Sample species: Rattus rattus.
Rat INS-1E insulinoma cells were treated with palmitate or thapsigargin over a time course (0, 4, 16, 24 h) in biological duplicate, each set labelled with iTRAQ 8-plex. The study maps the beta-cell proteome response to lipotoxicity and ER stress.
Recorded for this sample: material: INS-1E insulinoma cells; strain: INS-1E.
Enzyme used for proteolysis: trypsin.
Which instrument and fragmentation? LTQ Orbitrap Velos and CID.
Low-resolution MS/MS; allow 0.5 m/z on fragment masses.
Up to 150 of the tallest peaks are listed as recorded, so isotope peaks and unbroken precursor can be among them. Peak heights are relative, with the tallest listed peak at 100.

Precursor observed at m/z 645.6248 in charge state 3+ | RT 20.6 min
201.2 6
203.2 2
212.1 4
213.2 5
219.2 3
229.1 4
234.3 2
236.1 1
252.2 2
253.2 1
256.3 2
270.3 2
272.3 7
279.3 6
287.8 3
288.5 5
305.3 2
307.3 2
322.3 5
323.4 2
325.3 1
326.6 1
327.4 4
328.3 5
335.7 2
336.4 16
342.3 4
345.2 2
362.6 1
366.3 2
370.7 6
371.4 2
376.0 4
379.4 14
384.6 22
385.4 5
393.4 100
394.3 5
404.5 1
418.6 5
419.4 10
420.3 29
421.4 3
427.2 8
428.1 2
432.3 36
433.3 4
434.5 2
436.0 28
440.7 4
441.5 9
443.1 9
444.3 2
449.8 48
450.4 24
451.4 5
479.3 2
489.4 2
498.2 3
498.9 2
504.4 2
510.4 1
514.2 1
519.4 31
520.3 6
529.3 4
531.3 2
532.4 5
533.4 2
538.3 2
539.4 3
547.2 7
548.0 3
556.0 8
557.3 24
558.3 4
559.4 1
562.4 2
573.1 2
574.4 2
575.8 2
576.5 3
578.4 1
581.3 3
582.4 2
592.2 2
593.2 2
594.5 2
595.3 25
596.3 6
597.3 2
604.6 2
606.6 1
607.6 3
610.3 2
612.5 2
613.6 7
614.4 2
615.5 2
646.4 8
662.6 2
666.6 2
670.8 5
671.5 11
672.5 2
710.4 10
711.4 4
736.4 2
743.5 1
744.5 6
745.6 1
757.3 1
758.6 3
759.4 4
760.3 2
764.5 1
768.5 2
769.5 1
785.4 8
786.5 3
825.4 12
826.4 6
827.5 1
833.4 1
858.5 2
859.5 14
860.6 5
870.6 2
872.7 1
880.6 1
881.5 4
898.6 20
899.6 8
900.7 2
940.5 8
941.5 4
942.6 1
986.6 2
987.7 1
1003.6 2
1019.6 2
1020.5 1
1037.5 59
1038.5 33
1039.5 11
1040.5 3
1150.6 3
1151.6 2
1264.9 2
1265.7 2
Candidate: [iTRAQ8plex]-DHNNLPDDDYC[Carbamidomethyl]PR [99%]
Formula: C73[13C]7H119N24[15N]O29S | Monoisotopic mass: 1933.8531 Da | Mass error: -0.3 ppm | Explained intensity: 55% | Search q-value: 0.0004 | From protein: Tyrosine-protein kinase BAZ1B (Baz1b, A6J0E2) | Stretches of unproven order: P12-R13
Interpreted peaks: [(272.3, "y2"), (336.4, "b3^2"), (393.4, "b4^2"), (420.3, "b1"), (421.4, "b1 iso1"), (432.3, "y3"), (433.3, "y3 iso1"), (449.8, "b5^2"), (519.4, "y8^2"), (539.4, "b2-H2O"), (556.0, "b7^2"), (557.3, "b2"), (558.3, "b2 iso1"), (595.3, "y4"), (596.3, "y4 iso1"), (671.5, "b3"), (672.5, "b3 iso1"), (710.4, "y5"), (711.4, "y5 iso1"), (758.6, "y12^2"), (785.4, "b4"), (786.5, "b4 iso1"), (825.4, "y6"), (826.4, "y6 iso1"), (898.6, "b5"), (899.6, "b5 iso1"), (940.5, "y7"), (941.5, "y7 iso1"), (1037.5, "y8"), (1038.5, "y8 iso1"), (1150.6, "y9"), (1151.6, "y9 iso1")]